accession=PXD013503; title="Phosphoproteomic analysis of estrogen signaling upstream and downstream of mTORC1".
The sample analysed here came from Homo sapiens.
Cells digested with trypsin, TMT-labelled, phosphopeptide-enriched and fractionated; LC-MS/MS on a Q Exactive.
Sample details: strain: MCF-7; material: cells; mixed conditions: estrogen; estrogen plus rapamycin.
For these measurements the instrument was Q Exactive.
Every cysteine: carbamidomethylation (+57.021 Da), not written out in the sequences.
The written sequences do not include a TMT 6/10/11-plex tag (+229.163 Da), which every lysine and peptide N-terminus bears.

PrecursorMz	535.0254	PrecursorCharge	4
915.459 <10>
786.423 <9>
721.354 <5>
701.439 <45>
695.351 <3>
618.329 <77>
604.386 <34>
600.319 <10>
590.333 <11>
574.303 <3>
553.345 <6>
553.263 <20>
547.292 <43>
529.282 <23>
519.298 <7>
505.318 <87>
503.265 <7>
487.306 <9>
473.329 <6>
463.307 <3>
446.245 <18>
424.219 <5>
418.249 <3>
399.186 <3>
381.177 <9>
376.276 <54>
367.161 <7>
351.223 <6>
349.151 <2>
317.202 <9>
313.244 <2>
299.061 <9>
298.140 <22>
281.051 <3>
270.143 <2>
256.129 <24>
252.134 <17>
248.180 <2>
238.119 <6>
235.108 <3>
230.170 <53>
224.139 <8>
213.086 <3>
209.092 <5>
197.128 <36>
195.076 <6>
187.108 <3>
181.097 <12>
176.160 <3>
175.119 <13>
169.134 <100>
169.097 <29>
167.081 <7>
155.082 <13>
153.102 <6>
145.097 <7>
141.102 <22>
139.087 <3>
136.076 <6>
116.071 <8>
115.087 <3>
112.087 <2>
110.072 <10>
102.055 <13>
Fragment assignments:
376.276,y1 +K
505.318,y2 +E
604.386,y3 +V
701.439,y4 +P
351.223,y4++
317.202,b1 +S
446.245,b2 +E
547.292,b3 +T
618.329,b4 +A
786.423,b6 +PA
915.459,b7 +E
487.306,y2-H2O
529.282,b3-H2O
600.319,b4-H2O
418.249,a2
519.298,a3
590.333,a4
141.102,AP-CO internal
169.097,AP internal
169.134,PV-CO internal
197.128,PV internal
252.134,TAP-H2O internal
270.143,TAP internal
298.140,PAE internal
399.186,ETAP internal
102.055,immonium E
230.170,whole tag
Best match: SETAPAETAT[+79.9663]PAPVEK
Reliability: 75%
Also possible: SETAPAET[+79.9663]ATPAPVEK 25%
Same sequence; the site is what is uncertain.
Species: Homo sapiens